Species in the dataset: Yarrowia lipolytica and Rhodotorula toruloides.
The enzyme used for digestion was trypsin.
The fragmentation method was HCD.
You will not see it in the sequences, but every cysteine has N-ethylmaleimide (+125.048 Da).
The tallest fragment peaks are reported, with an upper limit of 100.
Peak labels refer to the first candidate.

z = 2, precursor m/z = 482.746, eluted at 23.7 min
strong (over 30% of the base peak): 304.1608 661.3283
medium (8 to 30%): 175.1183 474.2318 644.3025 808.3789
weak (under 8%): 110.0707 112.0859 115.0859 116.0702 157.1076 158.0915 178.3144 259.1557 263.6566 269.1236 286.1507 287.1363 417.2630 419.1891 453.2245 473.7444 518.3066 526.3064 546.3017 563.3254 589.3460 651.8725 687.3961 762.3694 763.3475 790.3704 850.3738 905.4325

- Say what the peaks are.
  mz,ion
175.1183,y1 +R
304.1608,y2 +E
419.1891,y3 +D
808.3789,y6 +FLE
417.2630,b3 +RFL
546.3017,b4 +E
661.3283,b5 +D
790.3704,b6 +E
157.1076,y1-H2O
158.0915,y1-NH3
286.1507,y2-H2O
287.1363,y2-NH3
644.3025,b5-NH3
518.3066,a4
473.7444,precursor-H2O(2+)
474.2318,precursor-NH3(2+)
112.0859,immonium R-NH3

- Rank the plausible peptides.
  RFLEDER (99%)

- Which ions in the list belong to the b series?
  b3, b4, b5 and b6.